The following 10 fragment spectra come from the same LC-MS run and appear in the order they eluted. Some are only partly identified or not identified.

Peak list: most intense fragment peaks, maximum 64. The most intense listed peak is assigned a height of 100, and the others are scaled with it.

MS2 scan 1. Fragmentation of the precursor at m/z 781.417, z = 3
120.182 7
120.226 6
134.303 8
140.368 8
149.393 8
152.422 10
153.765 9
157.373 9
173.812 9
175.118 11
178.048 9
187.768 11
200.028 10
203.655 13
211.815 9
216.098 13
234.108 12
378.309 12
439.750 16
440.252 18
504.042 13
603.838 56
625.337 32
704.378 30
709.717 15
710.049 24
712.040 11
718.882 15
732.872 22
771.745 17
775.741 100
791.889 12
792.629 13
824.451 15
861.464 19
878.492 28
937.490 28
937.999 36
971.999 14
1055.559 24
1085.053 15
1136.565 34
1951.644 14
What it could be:
* SQPRPESKPESQIPPQRPQR - 90%
Molecular formula: C99H164N34O32
Backbone bonds with an ion: 7 of 19
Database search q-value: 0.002
Neutral mass: 2341.229 Da
Annotation: 175.118 [y(1)], 216.098 [b(2)], 439.750 [y(7)(2+)], 603.838 [y(10)(2+)], 704.378 [int(PPQRPQ)], 709.717 [y(18)(3+)], 710.049 [y(18)(3+) M+1], 732.872 [b(13)(2+)], 775.741 [precursor-NH3(3+)], 824.451 [y(14)(2+)], 861.464 [y(7)-NH3], 878.492 [y(7)], 937.490 [y(16)(2+)], 937.999 [y(16)(2+) M+1], 971.999 [b(17)(2+)], 1055.559 [y(18)-NH3(2+)], 1136.565 [b(10)]

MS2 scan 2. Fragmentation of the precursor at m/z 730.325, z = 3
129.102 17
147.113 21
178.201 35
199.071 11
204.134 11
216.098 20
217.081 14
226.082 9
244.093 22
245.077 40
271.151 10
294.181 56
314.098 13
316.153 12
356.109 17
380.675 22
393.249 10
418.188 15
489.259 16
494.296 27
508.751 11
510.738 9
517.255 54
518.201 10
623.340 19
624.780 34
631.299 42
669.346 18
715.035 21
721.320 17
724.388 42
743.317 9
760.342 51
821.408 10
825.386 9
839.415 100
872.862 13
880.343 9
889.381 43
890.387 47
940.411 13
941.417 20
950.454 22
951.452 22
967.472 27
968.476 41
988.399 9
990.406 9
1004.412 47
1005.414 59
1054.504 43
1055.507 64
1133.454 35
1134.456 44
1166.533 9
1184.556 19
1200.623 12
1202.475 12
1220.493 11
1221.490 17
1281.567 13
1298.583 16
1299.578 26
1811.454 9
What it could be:
* RNM[Oxidation]VNEEDESQDTETVFK picked at isotope +2 - 99%
Molecular formula: C88H139N25O38S
Backbone bonds with an ion: 16 of 17
Neutral mass: 2187.953 Da (M+2 peak)
Annotation: 129.102 [y(1)-H2O], 147.113 [y(1)], 199.071 [int(ES-H2O)], 216.098 [int(SQ)], 217.081 [int(ES)], 226.082 [int(NE-H2O)], 244.093 [int(NE)], 245.077 [int(ED)], 271.151 [b(2)], 294.181 [y(2)], 316.153 [b(5)(2+)], 380.675 [b(6)(2+)], 393.249 [y(3)], 418.188 [b(3)], 489.259 [a(4)], 494.296 [y(4)], 517.255 [b(4)], 623.340 [y(5)], 631.299 [b(5)], 724.388 [y(6)], 743.317 [b(6)-NH3], 760.342 [b(6)], 821.408 [y(7)-H2O], 825.386 [b(7)-CH4SO], 839.415 [y(7)], 889.381 [b(7)], 890.387 [b(7) M+1], 940.411 [b(8)-CH4SO], 941.417 [b(8)-CH4SO M+1], 950.454 [y(8)-NH3], 951.452 [y(8)-NH3 M+1], 967.472 [y(8)], 968.476 [y(8) M+1], 1004.412 [b(8)], 1005.414 [b(8) M+1], 1054.504 [y(9)], 1055.507 [y(9) M+1], 1133.454 [b(9)], 1134.456 [b(9) M+1], 1202.475 [b(10)-H2O], 1220.493 [b(10)], 1221.490 [b(10) M+1], 1298.583 [y(11)], 1299.578 [y(11) M+1]

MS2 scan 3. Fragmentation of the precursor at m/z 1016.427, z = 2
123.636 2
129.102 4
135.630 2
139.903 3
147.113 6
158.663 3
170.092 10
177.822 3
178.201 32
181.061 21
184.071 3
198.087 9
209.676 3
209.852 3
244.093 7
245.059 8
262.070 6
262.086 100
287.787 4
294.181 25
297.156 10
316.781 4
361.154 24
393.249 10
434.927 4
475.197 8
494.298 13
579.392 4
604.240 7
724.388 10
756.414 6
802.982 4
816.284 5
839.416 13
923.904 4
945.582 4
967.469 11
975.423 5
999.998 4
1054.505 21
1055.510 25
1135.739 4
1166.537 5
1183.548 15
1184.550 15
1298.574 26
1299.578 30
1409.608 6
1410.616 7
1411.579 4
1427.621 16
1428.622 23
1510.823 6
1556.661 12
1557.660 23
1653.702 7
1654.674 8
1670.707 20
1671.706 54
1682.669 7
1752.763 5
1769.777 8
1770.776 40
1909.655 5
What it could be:
* NM[Oxidation]VNEEDESQDTETVFK picked at isotope +1 - 99%
Molecular formula: C82H127N21O37S
Backbone bonds with an ion: 14 of 16
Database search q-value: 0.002
Neutral mass: 2030.839 Da (M+1 peak)
Annotation: 129.102 [y(1)-H2O], 147.113 [y(1)], 198.087 [b(2)-CH4SO], 244.093 [int(NE)], 245.059 [b(2)-NH3], 262.086 [b(2)], 294.181 [y(2)], 297.156 [b(3)-CH4SO], 361.154 [b(3)], 393.249 [y(3)], 475.197 [b(4)], 494.298 [y(4)], 604.240 [b(5)], 724.388 [y(6)], 839.416 [y(7)], 967.469 [y(8)], 1054.505 [y(9)], 1055.510 [y(9) M+1], 1183.548 [y(10)], 1184.550 [y(10) M+1], 1298.574 [y(11)], 1299.578 [y(11) M+1], 1409.608 [y(12)-H2O], 1410.616 [y(12)-H2O M+1], 1427.621 [y(12)], 1428.622 [y(12) M+1], 1556.661 [y(13)], 1557.660 [y(13) M+1], 1670.707 [y(14)], 1671.706 [y(14) M+1], 1769.777 [y(15)], 1770.776 [y(15) M+1]

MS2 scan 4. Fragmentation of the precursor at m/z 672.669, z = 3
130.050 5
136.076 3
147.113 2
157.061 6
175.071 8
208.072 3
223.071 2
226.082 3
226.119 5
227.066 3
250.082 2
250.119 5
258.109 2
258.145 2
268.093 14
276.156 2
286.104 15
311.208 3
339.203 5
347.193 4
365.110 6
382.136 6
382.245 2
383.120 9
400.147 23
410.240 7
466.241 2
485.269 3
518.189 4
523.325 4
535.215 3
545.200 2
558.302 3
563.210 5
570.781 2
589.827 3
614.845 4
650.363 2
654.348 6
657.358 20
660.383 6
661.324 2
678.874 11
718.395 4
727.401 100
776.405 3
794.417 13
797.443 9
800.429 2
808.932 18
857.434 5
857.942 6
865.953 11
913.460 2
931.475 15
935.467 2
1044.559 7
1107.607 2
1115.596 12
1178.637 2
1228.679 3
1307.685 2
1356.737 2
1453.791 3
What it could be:
* [Acetyl]-DQNYPGAIAIHHPNVAEK - 75%
* something unlisted - 25%
Neutral mass: 2014.985 Da
Annotation: 130.050 [a(1)], 136.076 [immonium Y], 147.113 [y(1)], 226.119 [int(PGA)], 258.109 [a(2)], 258.145 [y(2)-H2O], 268.093 [b(2)-H2O], 276.156 [y(2)], 286.104 [b(2)], 339.203 [int(PGAI)], 347.193 [y(3)], 382.136 [b(3)-H2O], 383.120 [b(3)-NH3], 400.147 [b(3)], 410.240 [int(PGAIA)], 466.241 [y(8)(2+)], 523.325 [int(PGAIAI)], 535.215 [a(4)], 545.200 [b(4)-H2O], 558.302 [y(10)(2+)], 563.210 [b(4)], 614.845 [y(11)(2+)], 650.363 [y(12)(2+)], 657.358 [y(6)], 678.874 [y(13)(2+)], 718.395 [y(14)-H2O(2+)], 727.401 [y(14)(2+)], 776.405 [y(7)-H2O], 794.417 [y(7)], 808.932 [y(15)(2+)], 857.434 [y(16)-NH3(2+)], 857.942 [y(16)-NH3(2+) M+1], 865.953 [y(16)(2+)], 913.460 [y(8)-H2O], 931.475 [y(8)], 1044.559 [y(9)], 1115.596 [y(10)], 1228.679 [y(11)], 1356.737 [y(13)], 1453.791 [y(14)]

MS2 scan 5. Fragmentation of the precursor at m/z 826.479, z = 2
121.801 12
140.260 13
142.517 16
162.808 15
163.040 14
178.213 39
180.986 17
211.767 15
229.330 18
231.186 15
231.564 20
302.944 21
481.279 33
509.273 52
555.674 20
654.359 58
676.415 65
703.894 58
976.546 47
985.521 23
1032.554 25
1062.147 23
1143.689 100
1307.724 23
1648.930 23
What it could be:
* PPSGAVPVTGIPPHVVK - 80%
* something unlisted - 20%
Neutral mass: 1650.943 Da
Annotation: 481.279 [a(6)], 509.273 [b(6)], 654.359 [b(14)(2+)], 676.415 [y(6)], 703.894 [b(15)(2+)], 976.546 [b(11)], 1143.689 [y(11)], 1307.724 [b(14)]

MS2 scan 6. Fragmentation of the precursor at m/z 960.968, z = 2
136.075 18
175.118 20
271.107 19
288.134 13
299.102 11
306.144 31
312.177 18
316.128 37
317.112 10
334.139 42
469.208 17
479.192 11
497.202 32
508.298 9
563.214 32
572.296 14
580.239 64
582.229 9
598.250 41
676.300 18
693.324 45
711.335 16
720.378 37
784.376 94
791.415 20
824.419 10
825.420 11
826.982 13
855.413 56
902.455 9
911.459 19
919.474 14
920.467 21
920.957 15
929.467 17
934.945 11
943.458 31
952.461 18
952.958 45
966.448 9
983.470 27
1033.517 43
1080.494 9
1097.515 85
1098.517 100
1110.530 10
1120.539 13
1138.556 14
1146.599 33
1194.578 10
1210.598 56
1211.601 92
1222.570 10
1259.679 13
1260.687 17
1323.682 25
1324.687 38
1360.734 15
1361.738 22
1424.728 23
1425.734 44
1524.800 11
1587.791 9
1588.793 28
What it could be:
* [Acetyl]-QYYTLLNQAPDM[Oxidation]LHR - 80%
* something unlisted - 20%
Neutral mass: 1919.921 Da
Annotation: 136.075 [immonium Y], 175.118 [y(1)], 306.144 [a(2)], 312.177 [y(2)], 316.128 [b(2)-H2O], 317.112 [b(2)-NH3], 334.139 [b(2)], 469.208 [a(3)], 479.192 [b(3)-H2O], 497.202 [b(3)], 508.298 [y(4)-CH4SO], 572.296 [y(4)], 580.239 [b(4)-H2O], 598.250 [b(4)], 693.324 [b(5)-H2O], 711.335 [b(5)], 720.378 [y(6)-CH4SO], 784.376 [y(6)], 791.415 [y(7)-CH4SO], 824.419 [b(6)], 855.413 [y(7)], 919.474 [y(8)-CH4SO], 952.461 [precursor-NH3(2+)], 966.448 [y(8)-NH3], 983.470 [y(8)], 1033.517 [y(9)-CH4SO], 1080.494 [y(9)-NH3], 1097.515 [y(9)], 1098.517 [y(9) M+1], 1120.539 [b(9)-NH3], 1146.599 [y(10)-CH4SO], 1210.598 [y(10)], 1259.679 [y(11)-CH4SO], 1260.687 [y(11)-CH4SO M+1], 1323.682 [y(11)], 1324.687 [y(11) M+1], 1360.734 [y(12)-CH4SO], 1361.738 [y(12)-CH4SO M+1], 1424.728 [y(12)], 1587.791 [y(13)]

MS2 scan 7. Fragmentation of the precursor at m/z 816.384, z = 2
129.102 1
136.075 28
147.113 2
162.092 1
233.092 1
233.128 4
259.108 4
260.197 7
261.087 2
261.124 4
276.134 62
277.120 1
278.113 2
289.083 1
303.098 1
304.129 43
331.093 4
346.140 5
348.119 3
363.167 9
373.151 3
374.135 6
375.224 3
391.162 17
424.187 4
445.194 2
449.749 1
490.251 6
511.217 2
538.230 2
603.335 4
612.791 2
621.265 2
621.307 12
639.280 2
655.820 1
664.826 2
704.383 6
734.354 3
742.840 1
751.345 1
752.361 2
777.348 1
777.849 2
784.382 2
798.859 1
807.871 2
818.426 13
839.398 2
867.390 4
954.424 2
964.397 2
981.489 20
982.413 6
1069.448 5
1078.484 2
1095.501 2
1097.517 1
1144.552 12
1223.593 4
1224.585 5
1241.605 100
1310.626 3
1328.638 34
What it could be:
* [Delta:H(2)C(2)]-NYSPYYNTIDDLK - 85%
* something unlisted - 15%
Backbone bonds with an ion: 11 of 12
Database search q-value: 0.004
Neutral mass: 1630.753 Da
Annotation: 129.102 [y(1)-H2O], 136.075 [immonium Y], 147.113 [y(1)], 233.128 [int(PY-CO)], 260.197 [y(2)], 261.124 [int(PY)], 276.134 [a(2)], 278.113 [int(YN)], 304.129 [b(2)], 363.167 [a(3)], 373.151 [b(3)-H2O], 374.135 [b(3)-NH3], 375.224 [y(3)], 391.162 [b(3)], 424.187 [int(PYY)], 445.194 [int(TIDD)], 490.251 [y(4)], 511.217 [int(YSPY)], 538.230 [int(PYYN)], 603.335 [y(5)], 612.791 [y(10)-NH3(2+)], 621.307 [y(10)(2+)], 639.280 [int(PYYNT)], 655.820 [y(11)-H2O(2+)], 664.826 [y(11)(2+)], 704.383 [y(6)], 752.361 [int(PYYNTI)], 807.871 [precursor-NH3(2+)], 818.426 [y(7)], 981.489 [y(8)], 1144.552 [y(9)], 1223.593 [y(10)-H2O], 1224.585 [y(10)-NH3], 1241.605 [y(10)], 1310.626 [y(11)-H2O], 1328.638 [y(11)]

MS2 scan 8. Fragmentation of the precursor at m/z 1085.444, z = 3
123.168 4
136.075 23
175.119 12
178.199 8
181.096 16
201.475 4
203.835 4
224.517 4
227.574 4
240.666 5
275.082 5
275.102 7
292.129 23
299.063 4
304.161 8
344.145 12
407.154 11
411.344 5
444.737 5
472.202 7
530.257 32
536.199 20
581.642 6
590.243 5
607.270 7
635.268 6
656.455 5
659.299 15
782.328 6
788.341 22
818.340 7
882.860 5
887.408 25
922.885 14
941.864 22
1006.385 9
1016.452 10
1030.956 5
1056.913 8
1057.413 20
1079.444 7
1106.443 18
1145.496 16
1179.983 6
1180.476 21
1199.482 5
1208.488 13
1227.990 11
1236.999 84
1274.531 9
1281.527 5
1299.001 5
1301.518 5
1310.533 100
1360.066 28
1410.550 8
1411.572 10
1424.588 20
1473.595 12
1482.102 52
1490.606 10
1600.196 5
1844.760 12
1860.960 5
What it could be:
* YQDEVFGGFVTEPQEESEEEVEEPEER, carrying a calcium ion in place of two protons (+37.947 Da) at an undetermined site - 90%
Neutral mass: 3253.310 Da
Annotation: 136.075 [immonium Y], 175.119 [y(1)], 275.102 [b(2)-NH3], 292.129 [b(2)], 304.161 [y(2)], 344.145 [int(DEV)], 407.154 [b(3)], 472.202 [int(QDEV)], 530.257 [y(4)], 536.199 [b(4)], 607.270 [a(5)], 635.268 [b(5)], 659.299 [y(5)], 782.328 [b(6)], 788.341 [y(6)], 887.408 [y(7)], 922.885 [y(15)(2+)], 1006.385 [y(16)(2+)], 1016.452 [y(8)], 1056.913 [y(17)(2+)], 1057.413 [y(17)(2+) M+1], 1079.444 [precursor-H2O(3+)], 1106.443 [y(18)(2+)], 1145.496 [y(9)], 1179.983 [y(19)(2+)], 1199.482 [y(20)-H2O(2+)], 1208.488 [y(20)(2+)], 1227.990 [y(21)-H2O(2+)], 1236.999 [y(21)(2+)], 1274.531 [y(10)], 1301.518 [y(22)-H2O(2+)], 1310.533 [y(22)(2+)], 1360.066 [y(23)(2+)], 1410.550 [b(12)], 1424.588 [y(24)(2+)], 1473.595 [y(12)-NH3], 1482.102 [y(25)(2+)], 1490.606 [y(12)], 1844.760 [y(15)]

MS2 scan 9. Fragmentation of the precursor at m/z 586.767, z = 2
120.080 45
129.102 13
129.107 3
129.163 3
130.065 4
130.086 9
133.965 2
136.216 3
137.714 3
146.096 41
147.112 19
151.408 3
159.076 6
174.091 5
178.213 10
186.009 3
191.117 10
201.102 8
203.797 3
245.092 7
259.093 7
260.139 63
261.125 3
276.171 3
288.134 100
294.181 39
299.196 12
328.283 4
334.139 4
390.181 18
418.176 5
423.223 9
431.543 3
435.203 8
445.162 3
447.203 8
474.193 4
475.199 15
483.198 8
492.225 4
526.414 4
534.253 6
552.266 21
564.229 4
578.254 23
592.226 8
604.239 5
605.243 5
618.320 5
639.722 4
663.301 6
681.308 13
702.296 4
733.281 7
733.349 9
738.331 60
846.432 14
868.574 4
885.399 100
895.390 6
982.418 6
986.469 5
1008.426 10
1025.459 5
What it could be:
* [Delta:H(2)C(2)]-FNFGEEEFK - 85%
* something unlisted - 15%
Backbone bonds with an ion: 8 of 8
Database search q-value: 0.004
Neutral mass: 1171.519 Da
Annotation: 120.080 [immonium F], 129.102 [y(1)-H2O], 130.086 [y(1)-NH3], 146.096 [a(1)], 147.112 [y(1)], 174.091 [b(1)], 259.093 [int(EE)], 260.139 [a(2)], 276.171 [y(2)-H2O], 288.134 [b(2)], 294.181 [y(2)], 334.139 [int(FGE)], 418.176 [b(3)-NH3], 423.223 [y(3)], 435.203 [b(3)], 475.199 [b(4)-NH3], 492.225 [b(4)], 534.253 [y(4)-H2O], 552.266 [y(4)], 578.254 [precursor-NH3(2+)], 604.239 [b(5)-NH3], 663.301 [y(5)-H2O], 681.308 [y(5)], 733.281 [b(6)-NH3], 738.331 [y(6)], 885.399 [y(7)], 982.418 [y(8)-NH3]

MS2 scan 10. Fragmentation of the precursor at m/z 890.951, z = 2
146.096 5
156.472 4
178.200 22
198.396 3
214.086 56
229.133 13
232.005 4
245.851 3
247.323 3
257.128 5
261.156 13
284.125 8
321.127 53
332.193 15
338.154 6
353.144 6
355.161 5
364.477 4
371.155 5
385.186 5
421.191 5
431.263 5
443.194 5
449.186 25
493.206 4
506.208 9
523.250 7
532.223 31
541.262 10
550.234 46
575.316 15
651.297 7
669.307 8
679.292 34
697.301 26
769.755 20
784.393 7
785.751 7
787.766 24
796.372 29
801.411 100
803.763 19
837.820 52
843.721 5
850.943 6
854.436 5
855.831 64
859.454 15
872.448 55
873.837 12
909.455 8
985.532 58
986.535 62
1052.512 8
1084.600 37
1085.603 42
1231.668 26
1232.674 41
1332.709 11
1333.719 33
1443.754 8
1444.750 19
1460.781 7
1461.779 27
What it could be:
* [Acetyl]-FMQTFVLAPEGSVANK - 85%
* something unlisted - 15%
Molecular formula: C81H125N19O24S
Backbone bonds with an ion: 11 of 15
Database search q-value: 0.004
Neutral mass: 1779.887 Da
Annotation: 261.156 [y(2)], 284.125 [int(PEG)], 321.127 [b(2)], 332.193 [y(3)], 355.161 [int(APEG)], 371.155 [int(PEGS)], 421.191 [a(3)], 431.263 [y(4)], 449.186 [b(3)], 532.223 [b(4)-H2O], 541.262 [int(PEGSVA)], 550.234 [b(4)], 575.316 [y(6)], 669.307 [a(5)], 679.292 [b(5)-H2O], 697.301 [b(5)], 796.372 [b(6)], 801.411 [y(8)], 854.436 [y(9)-H2O], 872.448 [y(9)], 909.455 [b(7)], 985.532 [y(10)], 986.535 [y(10) M+1], 1084.600 [y(11)], 1085.603 [y(11) M+1], 1231.668 [y(12)], 1332.709 [y(13)], 1443.754 [y(14)-NH3], 1460.781 [y(14)]

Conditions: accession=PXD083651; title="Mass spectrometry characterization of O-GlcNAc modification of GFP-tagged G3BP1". Species in the dataset: Homo sapiens and Rattus norvegicus. The study asks whether O-GlcNAcylation regulates stress granule formation in cardiomyocytes through the stress granule scaffold G3BP1. EGFP-tagged human G3BP1 was expressed in rat H9c2 cardiac cells, affinity purified, and the gel band was analysed by LC-MS/MS to map O-GlcNAc sites. Recorded for this sample: strain: H9c2; material: cardiomyoblast cells, GFP-Trap eluate gel band; genotype: overexpression of human EGFP-G3BP1 (adenovirus); dose: MOI 50; time: 24 h after transduction; medium: DMEM with 10% fetal bovine serum; extract: GFP-Trap pull-down, in-gel trypsin digest; fraction: gel bands a-b (~79 kDa doublet). Proteins were digested with trypsin. The fragmentation method was HCD, and the measurements were made on Orbitrap Fusion Lumos.